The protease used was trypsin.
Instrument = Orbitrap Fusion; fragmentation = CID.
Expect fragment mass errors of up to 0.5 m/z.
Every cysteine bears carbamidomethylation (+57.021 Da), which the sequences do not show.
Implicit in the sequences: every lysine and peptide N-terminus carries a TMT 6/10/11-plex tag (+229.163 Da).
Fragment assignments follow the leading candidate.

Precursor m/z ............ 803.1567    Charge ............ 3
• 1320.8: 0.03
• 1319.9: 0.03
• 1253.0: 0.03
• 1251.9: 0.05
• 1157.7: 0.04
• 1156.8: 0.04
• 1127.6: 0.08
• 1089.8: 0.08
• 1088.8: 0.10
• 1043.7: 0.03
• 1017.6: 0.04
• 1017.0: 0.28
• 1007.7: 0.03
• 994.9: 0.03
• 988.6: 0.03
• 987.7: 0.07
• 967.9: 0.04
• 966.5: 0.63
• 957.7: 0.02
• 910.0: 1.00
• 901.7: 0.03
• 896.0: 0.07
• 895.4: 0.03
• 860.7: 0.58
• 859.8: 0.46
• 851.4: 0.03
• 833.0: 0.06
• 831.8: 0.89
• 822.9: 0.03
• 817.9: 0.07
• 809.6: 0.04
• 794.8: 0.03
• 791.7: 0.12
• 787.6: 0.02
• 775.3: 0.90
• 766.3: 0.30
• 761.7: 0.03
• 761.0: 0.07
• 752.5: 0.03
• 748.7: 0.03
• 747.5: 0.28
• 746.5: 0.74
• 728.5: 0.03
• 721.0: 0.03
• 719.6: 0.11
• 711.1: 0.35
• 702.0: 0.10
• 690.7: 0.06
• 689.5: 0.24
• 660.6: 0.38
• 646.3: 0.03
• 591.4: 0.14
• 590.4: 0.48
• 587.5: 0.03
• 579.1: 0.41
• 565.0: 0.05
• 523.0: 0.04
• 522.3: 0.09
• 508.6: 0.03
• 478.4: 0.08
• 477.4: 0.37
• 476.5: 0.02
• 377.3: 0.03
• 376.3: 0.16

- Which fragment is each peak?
  - 376.3: y1 +K
- 477.4: y2 +T
- 590.4: y3 +L
- 689.5: y4 +V
- 746.5: y5 +G
- 987.7: y7 +QL
- 1088.8: y8 +T
- 1251.9: y9 +Y
- 587.5: b1 +K
- 1043.7: b6
- 522.3: b6^2
- 1156.8: b7 +L
- 579.1: b7^2
- 1319.9: b8 +Y
- 660.6: b8^2
- 711.1: b9^2 +T
- 775.3: b10^2 +Q
- 831.8: b11^2 +L
- 910.0: b13^2 +GV
- 966.5: b14^2 +L
- 1017.0: b15^2 +T
- 728.5: y5-H2O
- 702.0: b9-H2O^2
- 859.8: y6 or b12^2
- 377.3: y1 iso1
- 478.4: y2 iso1
- 591.4: y3 iso1
- 690.7: y4 iso1
- 747.5: y5 iso1
- 988.6: y7 iso1
- 1089.8: y8 iso1
- 1253.0: y9 iso1

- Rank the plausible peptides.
  KNPSSALYTQLGVLTK
Confidence: 99%
Also possible: none